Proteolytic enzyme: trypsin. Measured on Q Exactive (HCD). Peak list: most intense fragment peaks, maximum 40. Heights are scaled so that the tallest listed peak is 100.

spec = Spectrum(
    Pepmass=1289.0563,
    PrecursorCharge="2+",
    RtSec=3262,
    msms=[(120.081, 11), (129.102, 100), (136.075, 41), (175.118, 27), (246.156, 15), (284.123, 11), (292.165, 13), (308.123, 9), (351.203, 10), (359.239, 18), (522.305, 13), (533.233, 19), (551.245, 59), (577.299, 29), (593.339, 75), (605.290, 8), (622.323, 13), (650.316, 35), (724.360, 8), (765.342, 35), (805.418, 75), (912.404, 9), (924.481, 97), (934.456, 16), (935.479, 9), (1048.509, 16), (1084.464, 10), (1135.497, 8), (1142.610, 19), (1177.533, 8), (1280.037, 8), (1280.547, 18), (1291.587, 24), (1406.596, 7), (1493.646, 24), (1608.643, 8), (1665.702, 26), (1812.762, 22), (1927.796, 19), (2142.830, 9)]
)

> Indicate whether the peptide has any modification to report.
No, nothing to report.

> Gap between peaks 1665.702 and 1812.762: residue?
The gap comes to 147.060. The residue that fits is phenylalanine (F), residue mass 147.068.

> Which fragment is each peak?
175.118 is y1 | 246.156 is y2 | 359.239 is y3 | 522.305 is y4 | 593.339 is y5 | 805.418 is y7 | 934.456 is y8 | 1048.509 is y9 | 1177.533 is y10 | 1291.587 is y11 | 1406.596 is y12 | 1493.646 is y13 | 1665.702 is y15 | 1812.762 is y16 | 1927.796 is y17 | 1135.497 is y20^2+ | 308.123 is b3 | 551.245 is b5 | 650.316 is b6 | 765.342 is b7 | 912.404 is b8 | 1084.464 is b10 | 533.233 is b5-18 | 1280.037 is prec-18^2+ | 1280.547 is prec-17^2+ | 284.123 is internal-PDA | 292.165 is internal-YK | 120.081 is imm(F) | 136.075 is imm(Y)

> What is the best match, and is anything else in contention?
SGYKDVDFGDSDNENEPDAYLAR - 99%

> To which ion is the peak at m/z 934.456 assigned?
Peak at m/z 934.456, assigned y8: the last 8 residues (EPDAYLAR), charge 1+.

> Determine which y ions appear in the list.
y1, y2, y3, y4, y5, y7, y8, y9, y10, y11, y12, y13, y15, y16, y17 and y20.

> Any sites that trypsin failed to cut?
1, on the C-terminal side of K4.